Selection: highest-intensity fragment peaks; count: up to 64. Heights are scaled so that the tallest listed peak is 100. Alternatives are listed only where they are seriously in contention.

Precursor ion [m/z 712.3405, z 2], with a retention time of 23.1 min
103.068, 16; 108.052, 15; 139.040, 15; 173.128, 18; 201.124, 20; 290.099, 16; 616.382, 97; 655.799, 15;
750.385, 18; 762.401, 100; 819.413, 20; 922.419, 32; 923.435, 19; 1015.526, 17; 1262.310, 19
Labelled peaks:
| m/z | ion |
|---|---|
| 762.40 | y(7) |
| 922.42 | y(8) |
| 201.12 | b(2) |
| 173.13 | a(2) |
| 290.10 | internal-SSD |
| 655.80 | y(12)++ |
Ranked matches:
1. LSSDVC[+57.0215]PTSDKSK | 90%
Modified residues: carbamidomethylation on C6 | Precursor mass error: +0.3 ppm | Bonds covered: 4 of 12 | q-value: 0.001 | Organism: Homo sapiens | Order not shown by the fragments: S3-V5, P7-K13

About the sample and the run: Origin (species): Homo sapiens. Sample details: run type: fraction series; material: kidney cortex biopsy, pooled; fraction: gel slice 03. Protease for the digest: trypsin. Instrument for these spectra: Q Exactive HF.